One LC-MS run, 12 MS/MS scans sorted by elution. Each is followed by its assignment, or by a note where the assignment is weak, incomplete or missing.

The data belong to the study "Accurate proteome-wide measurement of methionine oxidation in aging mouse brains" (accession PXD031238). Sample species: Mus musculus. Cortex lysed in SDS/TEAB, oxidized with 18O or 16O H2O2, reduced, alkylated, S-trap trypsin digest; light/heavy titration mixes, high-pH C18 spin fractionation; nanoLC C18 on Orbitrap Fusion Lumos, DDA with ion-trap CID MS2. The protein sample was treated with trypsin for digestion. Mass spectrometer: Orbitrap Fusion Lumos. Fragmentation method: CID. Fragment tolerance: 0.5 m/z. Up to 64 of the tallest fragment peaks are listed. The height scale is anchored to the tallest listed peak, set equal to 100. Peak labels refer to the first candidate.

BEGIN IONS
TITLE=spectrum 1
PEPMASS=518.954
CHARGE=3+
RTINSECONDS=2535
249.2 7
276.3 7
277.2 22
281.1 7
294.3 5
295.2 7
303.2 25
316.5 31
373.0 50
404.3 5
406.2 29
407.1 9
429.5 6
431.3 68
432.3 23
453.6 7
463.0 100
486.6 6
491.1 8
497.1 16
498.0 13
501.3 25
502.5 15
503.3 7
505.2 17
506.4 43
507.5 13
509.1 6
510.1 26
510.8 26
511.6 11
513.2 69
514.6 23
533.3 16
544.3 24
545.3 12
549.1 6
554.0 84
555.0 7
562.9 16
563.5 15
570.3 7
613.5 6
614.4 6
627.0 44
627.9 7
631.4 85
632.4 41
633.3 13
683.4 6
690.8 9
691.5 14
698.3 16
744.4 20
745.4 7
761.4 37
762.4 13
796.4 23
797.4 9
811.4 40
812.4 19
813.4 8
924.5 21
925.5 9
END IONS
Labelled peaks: y2 +QR (303.2), y3 +Q (431.3), y4 +I (544.3), y5 +S (631.4), y5^2+ (316.5), y6 +I (744.4), y6^2+ (373.0), y7^2+ +L (429.5), b6 (698.3), b7 +L (811.4), b7^2+ (406.2), b8 +I (924.5), b8^2+ (463.0), b9^2+ +S (506.4), b10^2+ +I (562.9), b11^2+ +Q (627.0), b12^2+ +Q (690.8), b10-H2O^2+ (554.0), precursor-H2O^3+ (513.2), y3 isotope (432.3), y5 isotope (632.4), y6 isotope (745.4), b7 isotope (812.4), b8 isotope (925.5)
Putative peptide: KPEDEVLISIQQR, 0.99
Calculated mass: 1553.8413 Da | Cleavages seen: 7 of 12 | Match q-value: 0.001 | Protein's organism: Mus musculus

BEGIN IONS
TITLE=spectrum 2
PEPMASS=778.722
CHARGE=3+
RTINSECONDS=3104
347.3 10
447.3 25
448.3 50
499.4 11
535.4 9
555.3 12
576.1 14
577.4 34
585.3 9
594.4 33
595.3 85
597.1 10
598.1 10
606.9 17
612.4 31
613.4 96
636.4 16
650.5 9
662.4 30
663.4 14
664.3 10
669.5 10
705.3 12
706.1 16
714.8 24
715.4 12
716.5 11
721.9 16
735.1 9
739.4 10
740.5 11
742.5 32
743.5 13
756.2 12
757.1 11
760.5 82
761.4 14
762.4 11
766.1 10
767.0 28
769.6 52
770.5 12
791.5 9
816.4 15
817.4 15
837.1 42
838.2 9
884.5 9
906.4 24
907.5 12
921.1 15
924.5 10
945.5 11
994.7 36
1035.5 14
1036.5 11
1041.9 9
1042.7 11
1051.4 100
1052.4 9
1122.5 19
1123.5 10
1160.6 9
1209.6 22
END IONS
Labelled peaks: y3 +ISK (347.3), y6 +PAF (662.4), y7 +E (791.5), y8 +D (906.4), y9 +E (1035.5), y10 +S (1122.5), y11 +S (1209.6), y12^2+ +Q (669.5), b5 (555.3), b8 +SNQ (884.5), b9^2+ +L (499.4), b11^2+ +QS (606.9), b12^2+ +S (650.5), b13^2+ +E (714.8), b15^2+ +DE (837.1), b17^2+ +PA (921.1), b18^2+ +F (994.7), b19^2+ +I (1051.4), b7-NH3 (739.4), y6 isotope (663.4), y8 isotope (907.5), y9 isotope (1036.5), y10 isotope (1123.5)
Putative peptide: RN[Deamidated]GLLSNQLQSSEDEPAFISK, 0.95
Calculated mass: 2333.1499 Da | Cleavages seen: 12 of 20 | Protein's organism: Mus musculus

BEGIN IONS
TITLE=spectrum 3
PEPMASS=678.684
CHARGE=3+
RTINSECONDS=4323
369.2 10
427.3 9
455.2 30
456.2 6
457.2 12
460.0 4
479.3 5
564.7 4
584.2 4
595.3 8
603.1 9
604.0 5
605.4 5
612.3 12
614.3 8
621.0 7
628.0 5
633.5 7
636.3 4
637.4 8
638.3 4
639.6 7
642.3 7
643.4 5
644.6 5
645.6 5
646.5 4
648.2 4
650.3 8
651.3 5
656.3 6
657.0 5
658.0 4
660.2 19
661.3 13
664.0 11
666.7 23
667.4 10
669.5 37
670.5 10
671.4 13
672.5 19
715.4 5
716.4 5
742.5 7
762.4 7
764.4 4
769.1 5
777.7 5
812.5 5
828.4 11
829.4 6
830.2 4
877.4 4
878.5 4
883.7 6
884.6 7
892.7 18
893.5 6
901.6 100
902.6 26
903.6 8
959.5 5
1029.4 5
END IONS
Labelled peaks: y6 (671.4), y7 +A (742.5), b7 (715.4), b8 +I (828.4), b11^2+ +FQT (603.1), b17^2+ (901.6), b12-H2O^2+ (637.4), b17-H2O^2+ (892.7), precursor-H2O^3+ (672.5)
Putative peptide: FTPNPSAIFQTSAPQTLNV with an M+1 precursor, 0.70; DLGYRDGVEKSGPRPPYK, 0.10; something else, 0.20
More than one peptide fits the precursor and some of the fragments.

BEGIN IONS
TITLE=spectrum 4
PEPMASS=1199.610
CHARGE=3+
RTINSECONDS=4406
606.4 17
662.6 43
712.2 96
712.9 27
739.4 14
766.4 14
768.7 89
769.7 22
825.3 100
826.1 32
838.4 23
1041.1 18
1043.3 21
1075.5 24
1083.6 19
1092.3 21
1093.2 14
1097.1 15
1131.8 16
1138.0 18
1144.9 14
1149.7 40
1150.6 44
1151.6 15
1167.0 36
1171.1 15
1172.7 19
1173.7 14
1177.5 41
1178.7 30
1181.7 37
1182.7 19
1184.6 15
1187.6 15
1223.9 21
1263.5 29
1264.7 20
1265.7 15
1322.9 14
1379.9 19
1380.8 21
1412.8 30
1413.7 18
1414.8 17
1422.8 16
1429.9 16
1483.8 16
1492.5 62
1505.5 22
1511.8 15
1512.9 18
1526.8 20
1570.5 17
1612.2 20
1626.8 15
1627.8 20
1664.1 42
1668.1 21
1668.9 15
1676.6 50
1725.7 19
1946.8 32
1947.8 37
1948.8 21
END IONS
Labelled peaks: y10 (1149.7), y11 +N (1263.5), y28^2+ (1664.1), b11^2+ (662.6), b12 +V (1422.8), b12^2+ (712.2), b13^2+ +L (768.7), b14^2+ +I (825.3), b19^2+ (1167.0), b20^2+ +N (1223.9), b27^2+ (1612.2), b27^3+ (1075.5), b29^2+ +LI (1725.7), b29^3+ (1150.6), y20-H2O^2+ (1184.6), y11 isotope (1264.7)
Putative peptide: LRPLSYQNTHLVLIC[Carbamidomethyl]YDVM[Oxidation]NPTSYDNVLIK with an M+1 precursor, 0.70; LRPLSYQNTHLVLIC[Carbamidomethyl]YDVM[Oxidation]NPTSYDN[Deamidated]VLIK, 0.10; something else, 0.20
Protein's organism: Mus musculus

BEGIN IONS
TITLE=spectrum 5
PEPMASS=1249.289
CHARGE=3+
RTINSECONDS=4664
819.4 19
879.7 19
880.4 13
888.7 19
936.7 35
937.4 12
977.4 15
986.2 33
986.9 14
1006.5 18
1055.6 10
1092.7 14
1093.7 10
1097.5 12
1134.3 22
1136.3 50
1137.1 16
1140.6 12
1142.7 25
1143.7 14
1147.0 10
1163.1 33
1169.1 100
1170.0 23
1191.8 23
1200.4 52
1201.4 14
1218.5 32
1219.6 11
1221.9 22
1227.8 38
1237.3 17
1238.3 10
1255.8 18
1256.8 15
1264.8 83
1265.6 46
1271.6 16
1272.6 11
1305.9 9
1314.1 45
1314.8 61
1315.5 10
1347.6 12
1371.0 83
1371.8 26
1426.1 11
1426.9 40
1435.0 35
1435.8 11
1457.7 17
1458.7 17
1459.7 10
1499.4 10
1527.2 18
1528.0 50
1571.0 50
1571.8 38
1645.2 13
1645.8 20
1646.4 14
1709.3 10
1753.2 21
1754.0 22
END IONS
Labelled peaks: y7 (819.4), y9 +HV (1055.6), y10 +S (1142.7), y11 +E (1271.6), y12 +W (1457.7), y16^2+ (936.7), y17^2+ +V (986.2), y19^2+ +NV (1092.7), y20^2+ +S (1136.3), y21^2+ +Q (1200.4), y22^2+ +E (1264.8), y23^2+ +V (1314.1), y24^2+ +L (1371.0), y25^2+ +Q (1435.0), y27^2+ +GQ (1527.2), b17^2+ (937.4), b22^2+ (1237.3), y28^2+ or y13 (1571.0), y10 isotope (1143.7), y11 isotope (1272.6), y12 isotope (1458.7)
Putative peptide: LQSQM[Oxidation]SGQQLVEQSNVVLSTLWESHVTQSQVEK with an M+2 precursor, 0.85; something else, 0.15
Calculated mass: 3742.8472 Da | Cleavages seen: 15 of 32 | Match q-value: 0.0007 | Protein's organism: Mus musculus

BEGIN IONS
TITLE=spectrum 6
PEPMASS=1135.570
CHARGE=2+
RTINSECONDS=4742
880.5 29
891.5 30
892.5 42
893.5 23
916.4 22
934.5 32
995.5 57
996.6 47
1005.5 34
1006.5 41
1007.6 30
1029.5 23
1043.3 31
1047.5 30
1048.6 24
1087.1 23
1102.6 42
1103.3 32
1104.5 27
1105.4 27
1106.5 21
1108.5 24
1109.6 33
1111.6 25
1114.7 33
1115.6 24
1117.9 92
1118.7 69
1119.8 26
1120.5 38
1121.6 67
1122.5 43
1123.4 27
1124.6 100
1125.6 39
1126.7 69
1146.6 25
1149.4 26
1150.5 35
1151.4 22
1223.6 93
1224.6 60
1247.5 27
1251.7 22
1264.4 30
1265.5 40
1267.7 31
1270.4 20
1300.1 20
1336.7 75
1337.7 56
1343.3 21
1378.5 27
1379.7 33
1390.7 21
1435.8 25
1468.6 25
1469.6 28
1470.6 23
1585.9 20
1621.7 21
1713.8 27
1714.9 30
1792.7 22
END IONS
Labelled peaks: y8 (880.5), y9 +D (995.5), y10 +E (1124.6), y11 +V (1223.6), y12 +I (1336.7), y13 +V (1435.8), y11 isotope (1224.6), y12 isotope (1337.7)
Putative peptide: AEGISVEM[Oxidation]VIVEDDSAFTVLK with an M+2 precursor, 0.90
Calculated mass: 2267.1243 Da | Cleavages seen: 6 of 20 | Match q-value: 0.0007 | Protein's organism: Mus musculus

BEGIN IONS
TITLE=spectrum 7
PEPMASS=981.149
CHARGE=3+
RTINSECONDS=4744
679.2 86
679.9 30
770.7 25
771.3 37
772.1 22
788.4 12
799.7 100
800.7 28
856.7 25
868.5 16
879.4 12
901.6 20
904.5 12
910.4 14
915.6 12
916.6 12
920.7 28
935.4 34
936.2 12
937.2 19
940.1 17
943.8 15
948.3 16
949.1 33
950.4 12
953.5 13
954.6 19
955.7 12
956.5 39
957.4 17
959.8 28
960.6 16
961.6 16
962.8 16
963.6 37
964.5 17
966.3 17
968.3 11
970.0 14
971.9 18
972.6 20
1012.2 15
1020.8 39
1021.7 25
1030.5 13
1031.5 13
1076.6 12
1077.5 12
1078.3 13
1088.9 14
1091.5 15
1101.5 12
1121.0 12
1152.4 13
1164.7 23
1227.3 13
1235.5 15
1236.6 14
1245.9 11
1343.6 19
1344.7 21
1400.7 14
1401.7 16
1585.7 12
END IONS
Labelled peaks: y7 (879.4), y9 +PD (1091.5), y12^2+ +PPA (679.2), y14^2+ +PS (771.3), y15^2+ +G (799.7), y17^2+ +EL (920.7), y19^2+ +EA (1020.8), b7 (788.4), b8 +L (901.6), b9 +E (1030.5), b10 +A (1101.5), b12 +EL (1343.6), b13 +G (1400.7), b20^2+ (1031.5)
Putative peptide: LEEELSSLEAELGPSPPAPDVLEFTDR with an M+1 precursor, 0.90
Calculated mass: 2939.4288 Da | Cleavages seen: 9 of 26 | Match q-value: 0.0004 | Protein's organism: Mus musculus

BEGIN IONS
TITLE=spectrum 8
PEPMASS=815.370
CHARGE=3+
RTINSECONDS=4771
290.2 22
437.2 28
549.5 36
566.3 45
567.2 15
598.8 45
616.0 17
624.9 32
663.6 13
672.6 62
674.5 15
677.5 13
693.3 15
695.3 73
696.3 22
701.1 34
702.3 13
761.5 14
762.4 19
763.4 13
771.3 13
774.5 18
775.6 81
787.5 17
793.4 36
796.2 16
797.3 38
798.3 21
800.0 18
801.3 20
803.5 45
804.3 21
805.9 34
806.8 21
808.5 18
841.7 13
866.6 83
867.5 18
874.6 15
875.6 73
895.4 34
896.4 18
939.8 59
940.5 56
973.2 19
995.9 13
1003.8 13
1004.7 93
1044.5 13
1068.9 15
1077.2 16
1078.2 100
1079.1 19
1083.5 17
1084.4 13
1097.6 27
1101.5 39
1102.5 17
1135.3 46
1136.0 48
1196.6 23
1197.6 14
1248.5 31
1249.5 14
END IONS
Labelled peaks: y2 +DR (290.2), y3 +F (437.2), y4 +E (566.3), y5 +E (695.3), y6 +I (808.5), y7 +S (895.4), y14^2+ (875.6), y15^2+ +E (939.8), y16^2+ +E (1004.7), b6 (693.3), b9 +FQE (1097.6), b9^2+ (549.5), b10 +V (1196.6), b10^2+ (598.8), b11^2+ +F (672.6), b12^2+ +G (701.1), b13^2+ +M[Oxidation] (774.5), b15^2+ +SI (874.6), b18^2+ +EEF (1077.2), y4 isotope (567.2), y5 isotope (696.3), y7 isotope (896.4), b10 isotope (1197.6)
Putative peptide: HLSPEEFQEVFGM[Oxidation]SIEEFDR with an M+2 precursor, 0.99
Calculated mass: 2441.0845 Da | Cleavages seen: 13 of 19 | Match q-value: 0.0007 | Protein's organism: Mus musculus

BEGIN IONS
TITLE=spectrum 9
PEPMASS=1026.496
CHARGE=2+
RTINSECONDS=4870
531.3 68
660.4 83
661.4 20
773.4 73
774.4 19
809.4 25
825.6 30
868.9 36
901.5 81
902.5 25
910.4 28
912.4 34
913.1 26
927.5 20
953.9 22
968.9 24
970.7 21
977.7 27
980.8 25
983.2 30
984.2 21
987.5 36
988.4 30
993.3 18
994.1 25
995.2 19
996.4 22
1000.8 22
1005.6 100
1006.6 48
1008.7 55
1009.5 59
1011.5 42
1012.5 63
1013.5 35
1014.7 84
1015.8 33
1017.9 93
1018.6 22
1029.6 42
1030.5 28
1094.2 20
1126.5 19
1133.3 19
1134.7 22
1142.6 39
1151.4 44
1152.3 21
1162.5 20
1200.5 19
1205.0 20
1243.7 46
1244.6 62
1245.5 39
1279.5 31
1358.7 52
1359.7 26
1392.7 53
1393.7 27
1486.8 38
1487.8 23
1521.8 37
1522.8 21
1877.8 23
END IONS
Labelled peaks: y4 (531.3), y5 +E (660.4), y6 +L (773.4), y7 +Q (901.5), y8 +Q (1029.6), y9 +I (1142.6), y10 +T (1243.7), y11 +D (1358.7), y12 +Q (1486.8), y13^2+ +Y (825.6), y14^2+ +S (868.9), y15^2+ +S (912.4), y16^2+ +L (968.9), b7 (809.4), b8 +T (910.4), b11 +IQQ (1279.5), b12 +L (1392.7), b13 +E (1521.8), b16 +NEL (1877.8), precursor-H2O^2+ (1017.9), y5 isotope (661.4), y6 isotope (774.4), y7 isotope (902.5), y8 isotope (1030.5), y11 isotope (1359.7), b12 isotope (1393.7), y12 isotope (1487.8), b13 isotope (1522.8)
Putative peptide: DLSSYQDTIQQLENELR, 0.99
Calculated mass: 2050.9807 Da | Cleavages seen: 14 of 16 | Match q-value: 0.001 | Protein's organism: Mus musculus

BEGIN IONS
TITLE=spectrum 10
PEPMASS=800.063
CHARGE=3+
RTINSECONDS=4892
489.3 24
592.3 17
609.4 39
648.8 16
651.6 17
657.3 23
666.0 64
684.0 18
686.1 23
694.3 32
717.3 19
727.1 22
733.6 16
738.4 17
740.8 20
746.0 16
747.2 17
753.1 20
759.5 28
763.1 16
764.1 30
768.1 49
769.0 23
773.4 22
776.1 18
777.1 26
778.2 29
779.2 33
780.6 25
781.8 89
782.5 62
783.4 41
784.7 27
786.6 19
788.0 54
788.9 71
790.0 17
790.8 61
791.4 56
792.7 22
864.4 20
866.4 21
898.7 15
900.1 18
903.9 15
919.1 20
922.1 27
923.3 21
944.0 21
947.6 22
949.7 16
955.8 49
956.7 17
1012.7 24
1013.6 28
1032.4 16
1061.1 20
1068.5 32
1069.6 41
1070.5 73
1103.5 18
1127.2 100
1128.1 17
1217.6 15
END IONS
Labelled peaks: y4 (489.3), y6 +DI (717.3), y7 +M[Oxidation] (864.4), y9 +GF (1068.5), y12^2+ +ANL (684.0), b9 (1032.4), b10 +A (1103.5), b11 +N (1217.6), b11^2+ (609.4), b12^2+ +L (666.0), b13^2+ +G (694.3), b14^2+ +F (768.1), b17^2+ +M[Oxidation]DI (955.8), b19^2+ +DL (1069.6)
Putative peptide: N[Deamidated]GIGYHYILANLGFM[Oxidation]DIDLNK, 0.75; something else, 0.25

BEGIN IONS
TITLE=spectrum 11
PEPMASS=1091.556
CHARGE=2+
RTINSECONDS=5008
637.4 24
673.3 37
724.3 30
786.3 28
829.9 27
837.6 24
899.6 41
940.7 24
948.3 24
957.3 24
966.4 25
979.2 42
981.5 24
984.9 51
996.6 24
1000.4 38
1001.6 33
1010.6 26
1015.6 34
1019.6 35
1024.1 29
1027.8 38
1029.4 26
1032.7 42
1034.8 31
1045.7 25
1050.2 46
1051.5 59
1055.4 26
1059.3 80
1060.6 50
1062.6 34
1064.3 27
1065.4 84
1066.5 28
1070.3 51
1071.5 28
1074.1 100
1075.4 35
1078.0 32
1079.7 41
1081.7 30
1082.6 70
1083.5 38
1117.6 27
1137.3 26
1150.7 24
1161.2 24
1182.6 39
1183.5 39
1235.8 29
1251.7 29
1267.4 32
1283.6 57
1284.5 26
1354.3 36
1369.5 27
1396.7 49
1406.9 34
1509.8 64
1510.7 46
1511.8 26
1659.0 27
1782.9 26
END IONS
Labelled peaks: y5 (637.4), y6 +S (724.3), y7 +I (837.6), y8 +E (966.4), y10 +DT (1182.6), y11 +T (1283.6), y12 +I (1396.7), y13 +I (1509.8), precursor-H2O^2+ (1081.7), y11 isotope (1284.5), y13 isotope (1510.7)
Putative peptide: M[Oxidation]EPIAIIITDTEISEFDVK with an M+2 precursor, 0.90
Calculated mass: 2179.0970 Da | Cleavages seen: 8 of 18 | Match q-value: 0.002 | Protein's organism: Mus musculus

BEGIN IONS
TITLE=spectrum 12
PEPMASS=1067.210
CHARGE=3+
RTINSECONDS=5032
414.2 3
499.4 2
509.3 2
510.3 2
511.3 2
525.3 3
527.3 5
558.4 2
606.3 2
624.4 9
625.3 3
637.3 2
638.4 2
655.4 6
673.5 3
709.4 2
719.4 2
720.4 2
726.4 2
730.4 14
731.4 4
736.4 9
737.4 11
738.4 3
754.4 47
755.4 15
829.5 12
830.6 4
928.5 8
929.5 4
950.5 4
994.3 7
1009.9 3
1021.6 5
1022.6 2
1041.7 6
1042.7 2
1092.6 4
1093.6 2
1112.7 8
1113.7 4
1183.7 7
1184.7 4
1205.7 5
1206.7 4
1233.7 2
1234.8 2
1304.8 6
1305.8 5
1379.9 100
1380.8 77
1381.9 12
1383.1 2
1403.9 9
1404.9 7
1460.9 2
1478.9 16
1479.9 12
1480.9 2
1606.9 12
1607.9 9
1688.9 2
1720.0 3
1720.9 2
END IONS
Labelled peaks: y7 (928.5), y8 +L (1041.7), y9 +A (1112.7), b8 (730.4), b8 isotope (731.4), y7 isotope (929.5), y8 isotope (1042.7), y9 isotope (1113.7)
Putative peptide: GTVGLSQSSTLEVQMLSVAPTALENLHMER with an M+1 precursor, 0.65; something else, 0.35